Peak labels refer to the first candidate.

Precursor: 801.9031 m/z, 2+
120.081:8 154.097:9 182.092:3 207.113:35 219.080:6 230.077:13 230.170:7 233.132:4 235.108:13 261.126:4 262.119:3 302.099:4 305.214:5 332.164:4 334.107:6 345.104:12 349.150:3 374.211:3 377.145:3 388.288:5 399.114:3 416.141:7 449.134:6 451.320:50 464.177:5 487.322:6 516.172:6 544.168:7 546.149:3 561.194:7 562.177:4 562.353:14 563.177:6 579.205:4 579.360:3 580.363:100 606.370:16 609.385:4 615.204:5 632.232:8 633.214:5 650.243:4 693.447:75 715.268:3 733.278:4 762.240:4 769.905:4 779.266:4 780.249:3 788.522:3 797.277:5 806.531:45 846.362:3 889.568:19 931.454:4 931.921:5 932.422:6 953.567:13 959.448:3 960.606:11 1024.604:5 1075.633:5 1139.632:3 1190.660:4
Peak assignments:
451.320 y1
580.363 y2
693.447 y3
806.531 y4
953.567 y5
1024.604 y6
1139.632 y7
235.108 b2
349.150 b3
464.177 b4
579.205 b5
650.243 b6
797.277 b7
562.353 y2-H2O
788.522 y4-H2O
889.568 y5-CH4SO
960.606 y6-CH4SO
1075.633 y7-CH4SO
1190.660 y8-CH4SO
561.194 b5-H2O
562.177 b5-NH3
632.232 b6-H2O
633.214 b6-NH3
733.278 b7-CH4SO
779.266 b7-H2O
780.249 b7-NH3
846.362 b8-CH4SO
959.448 b9-CH4SO
207.113 a2
769.905 prec-CH4SO(2+)
219.080 AM(ox) internal
230.077 ND internal
233.132 M(ox)L-CO internal
261.126 M(ox)L internal
262.119 FN internal
302.099 DDA internal
332.164 AM(ox)L internal
334.107 DAM(ox) internal
345.104 NDD internal
374.211 M(ox)LI internal
377.145 FND internal
416.141 NDDA internal
449.134 DDAM(ox) internal
120.081 immonium F
305.214 tag ion
Top candidate: SFNDDAM(ox)LIEK(tmtpro)
Estimated confidence: near certain, 99%
Modifications: oxidation on M7 and a TMTpro tag on K11 | Chemical formula: C63[13C]7H112N14[15N]2O24S | Matched intensity: 84% | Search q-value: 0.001 | Protein match: Methylcrotonoyl-CoA carboxylase subunit alpha, mitochondrial (Mccc1, Q99MR8) | Residues the ladder does not order: S1-F2

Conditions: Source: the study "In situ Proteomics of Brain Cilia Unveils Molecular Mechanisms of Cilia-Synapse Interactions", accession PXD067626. Source species: Mus musculus. Conditions of this sample: extract: streptavidin-enriched biotinylated proteins; fraction: fraction 2. Digestion protease: trypsin. The data were collected using HCD fragmentation.